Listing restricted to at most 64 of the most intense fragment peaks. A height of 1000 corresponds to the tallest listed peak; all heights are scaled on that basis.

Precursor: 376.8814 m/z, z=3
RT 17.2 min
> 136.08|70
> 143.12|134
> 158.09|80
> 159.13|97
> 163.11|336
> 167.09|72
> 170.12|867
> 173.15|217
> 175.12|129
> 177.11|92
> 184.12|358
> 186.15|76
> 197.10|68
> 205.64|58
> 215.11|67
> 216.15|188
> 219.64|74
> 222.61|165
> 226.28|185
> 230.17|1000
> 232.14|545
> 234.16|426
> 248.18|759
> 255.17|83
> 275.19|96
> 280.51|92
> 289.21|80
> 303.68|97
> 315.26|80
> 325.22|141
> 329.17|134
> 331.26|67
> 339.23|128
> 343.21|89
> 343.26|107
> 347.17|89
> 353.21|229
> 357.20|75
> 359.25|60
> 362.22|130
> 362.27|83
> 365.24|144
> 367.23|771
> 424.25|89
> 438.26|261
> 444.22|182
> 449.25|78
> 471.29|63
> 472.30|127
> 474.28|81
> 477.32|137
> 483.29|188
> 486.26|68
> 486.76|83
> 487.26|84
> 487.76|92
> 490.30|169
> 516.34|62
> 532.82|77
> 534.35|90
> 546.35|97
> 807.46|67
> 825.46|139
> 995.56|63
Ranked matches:
#1 [TMT6plex]-LEGRPDGR	0.99
Mods: a TMT 6/10/11-plex tag on the N-terminus | Chemical formula: C44[13C]4H82N15[15N]O15 | Precursor error: -2.3 ppm | Protein match: Myotubularin-related protein 5 (SBF1, O95248) | Protein positions: 1685-1692 | Stretches of unproven order: G3-R4
Ions assigned: 158.09 [y1-NH3], 175.12 [y1], 215.11 [y2-NH3], 222.61 [y4^2+], 230.17 [tag ion], 232.14 [y2], 315.26 [a1], 329.17 [y6^2+], 343.21 [b4^2+], 343.26 [b1], 347.17 [y3], 444.22 [y4], 449.25 [b6^2+], 472.30 [b2]

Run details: The sample comes from Homo sapiens. Sample details: strain: SaOS-2; material: osteosarcoma cells; tmt mix: MST4 overexpression and empty vector control, three replicates each. Protease used: trypsin. Measured on Orbitrap Fusion (HCD).